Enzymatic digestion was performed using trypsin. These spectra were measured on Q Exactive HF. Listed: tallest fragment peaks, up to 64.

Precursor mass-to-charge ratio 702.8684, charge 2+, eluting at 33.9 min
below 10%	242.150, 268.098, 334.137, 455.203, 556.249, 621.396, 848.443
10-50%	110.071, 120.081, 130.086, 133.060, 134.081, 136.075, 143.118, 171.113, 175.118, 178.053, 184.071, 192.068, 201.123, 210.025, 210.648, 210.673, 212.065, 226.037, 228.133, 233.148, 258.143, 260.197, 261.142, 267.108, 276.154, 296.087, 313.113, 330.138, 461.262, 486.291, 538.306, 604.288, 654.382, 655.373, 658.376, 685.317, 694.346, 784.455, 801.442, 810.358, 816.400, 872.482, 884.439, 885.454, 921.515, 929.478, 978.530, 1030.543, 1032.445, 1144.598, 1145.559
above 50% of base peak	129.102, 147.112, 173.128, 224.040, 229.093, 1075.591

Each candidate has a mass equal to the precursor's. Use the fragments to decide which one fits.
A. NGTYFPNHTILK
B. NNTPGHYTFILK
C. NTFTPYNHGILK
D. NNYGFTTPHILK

The answer is B.

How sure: 0.99
Annotation:
147.112,y1
260.197,y2
621.396,y5
784.455,y6
921.515,y7
461.262,y7^2+
978.530,y8
1075.591,y9
538.306,y9^2+
229.093,b2
330.138,b3
1032.445,b9
129.102,y1-H2O
130.086,y1-NH3
212.065,b2-NH3
313.113,b3-NH3
694.346,prec-NH3^2+
455.203,PGHY internal
556.249,PGHYT internal
110.071,immonium H
120.081,immonium F
136.075,immonium Y